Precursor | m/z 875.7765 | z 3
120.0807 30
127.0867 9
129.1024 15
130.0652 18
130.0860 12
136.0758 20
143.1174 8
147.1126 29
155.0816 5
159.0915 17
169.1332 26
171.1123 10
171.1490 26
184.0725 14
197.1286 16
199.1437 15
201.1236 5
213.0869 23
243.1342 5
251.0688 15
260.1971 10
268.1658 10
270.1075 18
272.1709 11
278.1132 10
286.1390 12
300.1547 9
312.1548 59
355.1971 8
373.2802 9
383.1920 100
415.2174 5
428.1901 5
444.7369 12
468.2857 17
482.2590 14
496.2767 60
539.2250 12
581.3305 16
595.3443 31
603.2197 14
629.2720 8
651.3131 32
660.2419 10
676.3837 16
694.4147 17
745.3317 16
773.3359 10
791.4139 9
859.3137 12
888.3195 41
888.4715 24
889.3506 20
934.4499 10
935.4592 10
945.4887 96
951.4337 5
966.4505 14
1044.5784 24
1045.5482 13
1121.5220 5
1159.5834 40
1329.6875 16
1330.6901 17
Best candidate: VVPVDAIPDGWM(+15.99)GLDVGPDSSELIK - 0.98
Modified residues: oxidation on M12
Chemical formula: C117H185N27O39S
Mass error: +1.3 ppm
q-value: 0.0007
Labelled peaks: 129.1024 [y1-H2O], 130.0860 [y1-NH3], 147.1126 [y1], 159.0915 [Imm-W], 171.1490 [a2], 199.1437 [b2], 260.1971 [y2], 270.1075 [int PDG], 286.1390 [int VDA], 300.1547 [int DAI], 312.1548 [int PVD], 373.2802 [y3], 383.1920 [int PVDA], 444.7369 [y8++], 496.2767 [int PVDAI], 581.3305 [b6], 603.2197 [int PDGWM(+15.99)], 660.2419 [int PDGWM(+15.99)G], 676.3837 [y6], 694.4147 [b7], 791.4139 [y7], 888.4715 [y8], 934.4499 [y18-CH4SO++], 945.4887 [y9], 966.4505 [y18++], 1159.5834 [y11], 1329.6875 [y13], 1330.6901 [y13 isotope]

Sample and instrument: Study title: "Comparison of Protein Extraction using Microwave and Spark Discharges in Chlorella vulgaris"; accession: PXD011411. The biological source of the sample is Chlorella vulgaris. Pellets bead-homogenised in TRIS/NaCl/TCEP buffer with CHAPS rinse; acetone precipitation, TCEP reduction, iodoacetamide alkylation, trypsin digestion, C18 stage-tip desalting; nano-LC reversed-phase C18 245 min gradient on Q Exactive, DDA Top10 HCD, label-free. Experimental condition: material: whole cells; treatment: spark discharge; extract: pellet; time: directly processed. Proteins were proteolysed with trypsin. Recorded with HCD fragmentation (instrument: Q Exactive).